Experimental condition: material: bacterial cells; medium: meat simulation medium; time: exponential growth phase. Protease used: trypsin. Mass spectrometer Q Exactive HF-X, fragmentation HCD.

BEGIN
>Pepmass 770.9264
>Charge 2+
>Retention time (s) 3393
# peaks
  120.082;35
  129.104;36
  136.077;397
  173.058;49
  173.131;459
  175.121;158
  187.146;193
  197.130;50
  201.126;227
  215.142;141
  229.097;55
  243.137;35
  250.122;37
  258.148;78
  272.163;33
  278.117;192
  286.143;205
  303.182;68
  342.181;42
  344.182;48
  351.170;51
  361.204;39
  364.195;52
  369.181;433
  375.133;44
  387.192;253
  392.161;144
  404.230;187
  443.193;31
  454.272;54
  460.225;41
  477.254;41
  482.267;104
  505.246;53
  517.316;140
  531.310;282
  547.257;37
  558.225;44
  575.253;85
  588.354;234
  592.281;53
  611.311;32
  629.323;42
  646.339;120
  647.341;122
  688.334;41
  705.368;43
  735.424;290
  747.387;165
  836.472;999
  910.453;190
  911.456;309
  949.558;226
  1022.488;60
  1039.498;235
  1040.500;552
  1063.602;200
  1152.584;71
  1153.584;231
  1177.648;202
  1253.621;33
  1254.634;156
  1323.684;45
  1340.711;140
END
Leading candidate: SIYNNITFALTQR (very likely)
Modifications: none | Error: +21.9 ppm | Matched intensity: 55% | Bonds covered: 11 of 12 | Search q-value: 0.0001 | Order not fixed by the main ion series: S1-I2
Assigned peaks: immonium F = 120.082; immonium Y = 136.077; a_2 = 173.131; y_1 = 175.121; internal IT-CO = 187.146; internal IT-H2O = 197.130; b_2 = 201.126; internal IT = 215.142; internal NN = 229.097; internal YN-CO = 250.122; internal YN = 278.117; y_2 = 303.182; internal NNI = 342.181; b_3 = 364.195; internal YNN = 392.161; y_3 = 404.230; b_4-H2O = 460.225; internal IYNN = 505.246; y_4 = 517.316; b_5-NH3 = 575.253; y_5 = 588.354; b_5 = 592.281; b_6-NH3 = 688.334; b_6 = 705.368; y_6 = 735.424; y_7 = 836.472; y_8 = 949.558; y_9 = 1063.602; y_10 = 1177.648; y_11-NH3 = 1323.684; y_11 = 1340.711